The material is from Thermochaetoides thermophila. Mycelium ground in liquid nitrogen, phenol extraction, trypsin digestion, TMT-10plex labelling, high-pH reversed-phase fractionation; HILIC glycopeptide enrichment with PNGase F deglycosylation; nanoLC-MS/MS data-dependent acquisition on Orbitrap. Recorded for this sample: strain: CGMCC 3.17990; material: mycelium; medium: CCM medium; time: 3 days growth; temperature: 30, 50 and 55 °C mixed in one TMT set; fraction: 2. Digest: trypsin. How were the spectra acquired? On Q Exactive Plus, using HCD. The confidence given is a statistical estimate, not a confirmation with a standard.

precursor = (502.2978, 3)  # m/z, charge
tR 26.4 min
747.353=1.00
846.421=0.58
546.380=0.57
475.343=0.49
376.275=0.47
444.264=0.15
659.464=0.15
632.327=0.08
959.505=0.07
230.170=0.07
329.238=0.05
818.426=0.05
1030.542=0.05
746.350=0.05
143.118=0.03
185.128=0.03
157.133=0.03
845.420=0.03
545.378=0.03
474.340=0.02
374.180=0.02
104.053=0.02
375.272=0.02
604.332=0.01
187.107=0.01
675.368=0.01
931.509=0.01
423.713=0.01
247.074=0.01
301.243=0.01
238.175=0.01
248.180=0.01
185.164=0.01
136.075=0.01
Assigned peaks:
* 376.275 = y1 +K(+229.16)
* 475.343 = y2 +V
* 238.175 = y2^2
* 546.380 = y3 +A
* 659.464 = y4 +L
* 329.238 = b1 +(+229.16)-V
* 444.264 = b2 +N(+0.98)
* 632.327 = b4 +GM
* 747.353 = b5 +D
* 846.421 = b6 +V
* 959.505 = b7 +L
* 1030.542 = b8 +A
* 301.243 = a1
* 604.332 = a4
* 818.426 = a6
* 931.509 = a7
* 157.133 = int(LA-28)
* 185.128 = int(LA)
* 247.074 = int(MD)
* 104.053 = immonium M
* 230.170 = whole tag
Plausible peptides:
* (+229.16)-VN(+0.98)GMDVLAVK(+229.16) | 0.99
Modified residues: a TMT 6/10/11-plex tag on the N-terminus, deamidation on N2 and a TMT 6/10/11-plex tag on K10 | Monoisotopic mass: 1503.8736 Da | Precursor error: -1.4 ppm | Share of listed intensity explained: 94% | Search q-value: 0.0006 | Species: Chaetomium thermophilum | Measured neutral mass: 1503.872 Da